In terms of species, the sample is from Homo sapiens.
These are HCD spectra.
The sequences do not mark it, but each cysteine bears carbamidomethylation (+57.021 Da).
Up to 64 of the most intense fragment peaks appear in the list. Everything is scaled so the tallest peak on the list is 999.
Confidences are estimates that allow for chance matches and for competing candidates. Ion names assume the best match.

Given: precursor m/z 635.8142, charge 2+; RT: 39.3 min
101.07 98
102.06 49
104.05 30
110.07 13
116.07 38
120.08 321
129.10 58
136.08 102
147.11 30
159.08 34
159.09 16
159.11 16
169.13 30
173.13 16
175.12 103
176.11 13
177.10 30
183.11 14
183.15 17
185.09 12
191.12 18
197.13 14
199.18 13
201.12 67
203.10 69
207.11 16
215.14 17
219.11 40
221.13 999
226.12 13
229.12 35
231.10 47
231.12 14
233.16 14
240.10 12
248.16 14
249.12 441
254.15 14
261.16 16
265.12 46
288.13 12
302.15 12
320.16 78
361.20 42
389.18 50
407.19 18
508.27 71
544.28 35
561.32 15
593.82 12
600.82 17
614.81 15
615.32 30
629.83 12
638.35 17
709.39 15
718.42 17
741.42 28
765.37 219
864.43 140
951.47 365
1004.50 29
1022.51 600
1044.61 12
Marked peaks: 175.12 (y(1) +R) | 361.20 (y(2) +W) | 508.27 (y(3) +F) | 765.37 (y(5) +EQ) | 864.43 (y(6) +V) | 951.47 (y(7) +S) | 1022.51 (y(8) +A) | 249.12 (b(2) +TF) | 320.16 (b(3) +A) | 407.19 (b(4) +S) | 1004.50 (y(8)-H2O) | 302.15 (b(3)-H2O) | 389.18 (b(4)-H2O) | 221.13 (a(2)) | 159.08 (int AS) | 191.12 (int FA-CO) | 201.12 (int VE-CO) | 219.11 (int FA) | 229.12 (int VE) | 101.07 (immonium Q) | 102.06 (immonium E) | 120.08 (immonium F) | 159.09 (immonium W)
Top candidate: TFASVEQFWR 99%
PTMs: none; Calculated mass: 1269.6142 Da; Precursor mass error: -0.3 ppm; Measured neutral mass: 1269.614 Da; Residues whose order the peaks leave open: T1-F2, E6-Q7